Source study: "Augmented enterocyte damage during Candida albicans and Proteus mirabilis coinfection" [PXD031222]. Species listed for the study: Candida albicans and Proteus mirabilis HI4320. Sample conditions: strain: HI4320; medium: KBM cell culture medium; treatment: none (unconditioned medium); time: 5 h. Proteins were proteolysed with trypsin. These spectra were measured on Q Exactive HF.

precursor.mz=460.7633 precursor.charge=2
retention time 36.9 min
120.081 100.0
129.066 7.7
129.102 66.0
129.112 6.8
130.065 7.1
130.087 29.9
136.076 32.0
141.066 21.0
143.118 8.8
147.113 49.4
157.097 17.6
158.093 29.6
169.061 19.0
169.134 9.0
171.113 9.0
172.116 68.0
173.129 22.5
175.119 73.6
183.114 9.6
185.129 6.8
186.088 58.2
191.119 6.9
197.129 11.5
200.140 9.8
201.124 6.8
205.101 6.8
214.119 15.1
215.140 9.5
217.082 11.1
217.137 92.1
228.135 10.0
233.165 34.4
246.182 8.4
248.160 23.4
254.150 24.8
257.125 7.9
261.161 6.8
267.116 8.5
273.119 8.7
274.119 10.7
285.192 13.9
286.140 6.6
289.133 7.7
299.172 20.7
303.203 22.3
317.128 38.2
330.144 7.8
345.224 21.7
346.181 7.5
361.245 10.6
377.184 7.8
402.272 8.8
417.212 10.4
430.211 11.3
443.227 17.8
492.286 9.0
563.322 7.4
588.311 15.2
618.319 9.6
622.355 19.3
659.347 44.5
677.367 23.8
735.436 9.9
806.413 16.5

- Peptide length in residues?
  Length: 9 residues.

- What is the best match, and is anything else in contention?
  ANLYGVGVK
Match probability: 0.99
Alternatives: none found

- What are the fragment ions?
  m/z 129.102: y1-H2O
m/z 130.087: y1-NH3
m/z 136.076: imm. Y
m/z 147.113: y1
m/z 158.093: a2
m/z 169.061: b2-NH3
m/z 186.088: b2
m/z 214.119: internal GVG
m/z 246.182: y2
m/z 285.192: y3-H2O
m/z 299.172: b3
m/z 303.203: y3
m/z 377.184: internal YGVG
m/z 402.272: y4
m/z 622.355: y6
m/z 735.436: y7
Probably co-isolated: MINAMITK, charge 2, m/z 461.25; its peaks: y2 248.160, y3 361.245, b4 430.211, y4 492.286, y5 563.322, y6 677.367